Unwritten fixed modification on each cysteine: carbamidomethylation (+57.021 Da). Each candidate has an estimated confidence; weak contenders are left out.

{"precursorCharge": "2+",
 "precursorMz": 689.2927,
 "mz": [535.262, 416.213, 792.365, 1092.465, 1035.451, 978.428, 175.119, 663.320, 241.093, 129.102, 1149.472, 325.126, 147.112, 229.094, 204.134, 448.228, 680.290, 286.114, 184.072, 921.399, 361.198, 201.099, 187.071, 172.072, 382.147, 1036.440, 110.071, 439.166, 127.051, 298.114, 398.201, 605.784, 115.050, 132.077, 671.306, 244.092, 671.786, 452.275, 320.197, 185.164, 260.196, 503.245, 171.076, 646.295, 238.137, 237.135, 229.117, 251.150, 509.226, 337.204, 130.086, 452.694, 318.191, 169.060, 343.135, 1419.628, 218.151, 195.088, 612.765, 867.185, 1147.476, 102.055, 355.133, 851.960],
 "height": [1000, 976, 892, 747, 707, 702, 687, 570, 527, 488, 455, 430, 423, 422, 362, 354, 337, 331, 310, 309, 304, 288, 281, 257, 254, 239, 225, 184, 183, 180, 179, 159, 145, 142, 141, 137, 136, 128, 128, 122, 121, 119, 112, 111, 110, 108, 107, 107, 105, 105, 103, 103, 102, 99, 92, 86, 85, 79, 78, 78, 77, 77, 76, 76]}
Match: GGGGGGGGEEQSSWR (0.99)
Chemical formula: C54H80N20O23
Theoretical neutral mass: 1376.5705 Da
Mass error: +0.2 ppm
Share of listed intensity explained: 58%
Cleavages seen: 13 of 14
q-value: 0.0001
Fragment ions: 102.055 is imm. E | 115.050 is b2 | 169.060 is int(GE-H2O) | 172.072 is b3 | 175.119 is y1 | 187.071 is int(GE) | 201.099 is a4 | 229.094 is b4 | 244.092 is int(GGE) | 286.114 is b5 | 325.126 is b6-H2O | 343.135 is b6 | 361.198 is y2 | 382.147 is b7-H2O | 439.166 is b8-H2O | 448.228 is y3 | 452.694 is y7-NH3^2 | 509.226 is y9-H2O^2 | 535.262 is y4 | 646.295 is y5-NH3 | 663.320 is y5 | 680.290 is parent-H2O^2 | 792.365 is y6 | 921.399 is y7 | 978.428 is y8 | 1035.451 is y9 | 1092.465 is y10

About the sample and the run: Organism(s): Danio rerio. Sample conditions: material: larval heads. The digestion used trypsin. The peptides were measured on Q Exactive. Multiply charged fragments may be listed at their singly charged m/z, since the data were charge-deconvoluted.